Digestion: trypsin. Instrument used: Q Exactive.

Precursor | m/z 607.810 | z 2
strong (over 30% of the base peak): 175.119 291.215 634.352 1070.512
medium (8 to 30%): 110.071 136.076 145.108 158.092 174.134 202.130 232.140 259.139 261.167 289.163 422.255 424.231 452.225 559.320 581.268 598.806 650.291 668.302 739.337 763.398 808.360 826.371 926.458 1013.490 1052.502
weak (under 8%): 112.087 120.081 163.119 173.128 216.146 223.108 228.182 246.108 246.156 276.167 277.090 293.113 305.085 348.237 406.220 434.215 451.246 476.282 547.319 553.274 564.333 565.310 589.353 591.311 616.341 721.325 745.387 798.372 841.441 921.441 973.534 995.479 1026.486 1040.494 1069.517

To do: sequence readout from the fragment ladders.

For the precursor at m/z 607.810 in charge state 2+, the neutral mass is 1213.605 Da.

From the C-terminus, the y series, with water plus one proton (19.018) as its origin:
y1 175.119: +156.101 = R
y2 276.167: +101.048 = T
y4 476.282: +200.115 = possibly L/I + S, or T + V
y5 547.319: +71.037 = A
y6 634.352: +87.033 = S
y7 763.398: +129.046 = E
y8 926.458: +163.060 = Y
y9 1013.490: +87.032 = S
Between the last y ion and the whole peptide (MH+): 201.12 = G with the terminal +144.10

Reading the b ions from the N-terminus, with a proton (1.007) as the start:
b1 202.130: +201.123 = G with the terminal +144.10
b2 289.163: +87.033 = S
b3 452.225: +163.062 = Y
b4 581.268: +129.043 = E
b5 668.302: +87.034 = S
b6 739.337: +71.035 = A
b7 826.371: +87.034 = S
b9 1040.494: +214.123 = possibly L/I + T
The last b ion falls 156.11 short of MH+ minus water, which corresponds to R

The complement of y 276.167 lies 113.08 from b 826.371: L/I

For the matched peptide, [iTRAQ4plex]-GSYESASITR, the calculated mass is 1213.606 Da. Note that the steps do not separate L from I.

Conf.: confident, 99%
Assignments: immonium R-17 = 112.087, immonium Y = 136.076, whole tag = 145.108, y1-17 = 158.092, a1 = 174.134, y1 = 175.119, b1 = 202.130, SAS internal = 246.108, y2-17 = 259.139, a2 = 261.167, y2 = 276.167, b2 = 289.163, YE internal = 293.113, a3 = 424.231, b3-18 = 434.215, b3 = 452.225, y4 = 476.282, y5 = 547.319, a4 = 553.274, b4 = 581.268, precursor-18^2 = 598.806, y6-18 = 616.341, y6 = 634.352, b5-18 = 650.291, b5 = 668.302, b6-18 = 721.325, b6 = 739.337, y7-18 = 745.387, y7 = 763.398, a7 = 798.372, b7-18 = 808.360, b7 = 826.371, b8-18 = 921.441, y8 = 926.458, y9-18 = 995.479, y9 = 1013.490, b9 = 1040.494